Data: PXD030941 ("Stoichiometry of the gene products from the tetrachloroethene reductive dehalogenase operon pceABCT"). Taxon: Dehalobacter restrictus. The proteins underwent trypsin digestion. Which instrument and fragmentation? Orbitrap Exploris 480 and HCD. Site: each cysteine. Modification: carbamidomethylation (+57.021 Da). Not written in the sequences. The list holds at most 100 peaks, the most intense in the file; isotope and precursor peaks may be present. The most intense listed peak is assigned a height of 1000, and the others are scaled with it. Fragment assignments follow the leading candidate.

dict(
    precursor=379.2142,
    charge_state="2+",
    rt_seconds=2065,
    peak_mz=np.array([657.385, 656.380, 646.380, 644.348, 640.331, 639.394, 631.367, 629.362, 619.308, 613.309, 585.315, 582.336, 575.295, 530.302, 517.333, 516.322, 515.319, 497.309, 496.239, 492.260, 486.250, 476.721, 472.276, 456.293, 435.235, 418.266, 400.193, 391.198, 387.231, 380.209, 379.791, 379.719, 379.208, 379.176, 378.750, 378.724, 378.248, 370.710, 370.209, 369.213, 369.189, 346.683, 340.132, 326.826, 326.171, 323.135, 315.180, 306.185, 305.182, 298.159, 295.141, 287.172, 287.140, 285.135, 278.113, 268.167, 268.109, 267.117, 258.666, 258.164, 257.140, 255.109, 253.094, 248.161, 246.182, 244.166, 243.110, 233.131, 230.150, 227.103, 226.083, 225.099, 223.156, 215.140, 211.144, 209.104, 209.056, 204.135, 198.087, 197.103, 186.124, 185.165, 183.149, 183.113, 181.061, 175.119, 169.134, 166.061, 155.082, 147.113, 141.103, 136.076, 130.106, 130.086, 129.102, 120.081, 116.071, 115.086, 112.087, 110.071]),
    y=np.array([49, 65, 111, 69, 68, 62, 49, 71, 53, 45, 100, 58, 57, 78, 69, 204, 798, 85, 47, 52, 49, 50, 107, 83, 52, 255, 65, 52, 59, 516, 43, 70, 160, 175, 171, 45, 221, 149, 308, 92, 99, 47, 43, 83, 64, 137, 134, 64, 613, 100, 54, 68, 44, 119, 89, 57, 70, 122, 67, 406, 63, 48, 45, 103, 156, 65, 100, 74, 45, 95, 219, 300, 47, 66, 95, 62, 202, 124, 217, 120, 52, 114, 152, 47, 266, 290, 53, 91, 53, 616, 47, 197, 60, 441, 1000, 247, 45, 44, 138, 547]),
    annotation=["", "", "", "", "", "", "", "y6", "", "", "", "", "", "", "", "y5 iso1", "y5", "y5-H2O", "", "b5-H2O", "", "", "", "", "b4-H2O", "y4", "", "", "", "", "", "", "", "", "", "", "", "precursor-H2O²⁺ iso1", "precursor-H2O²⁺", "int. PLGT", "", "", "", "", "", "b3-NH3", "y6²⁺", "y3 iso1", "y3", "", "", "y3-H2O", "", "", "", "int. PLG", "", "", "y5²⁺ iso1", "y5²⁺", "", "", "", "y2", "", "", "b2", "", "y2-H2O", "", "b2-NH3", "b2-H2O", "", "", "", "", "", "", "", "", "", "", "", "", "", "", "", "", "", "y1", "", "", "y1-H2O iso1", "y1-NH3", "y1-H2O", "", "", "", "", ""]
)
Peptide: QNPLGTK
Confidence in the match: 0.99
Modifications: none; Error: +1.1 ppm; Cleavages seen: 6 of 6; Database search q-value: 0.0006; Protein: Hydrogenase expression/formation protein HypE (hypE, A0A857DH70); Order not shown by the fragments: none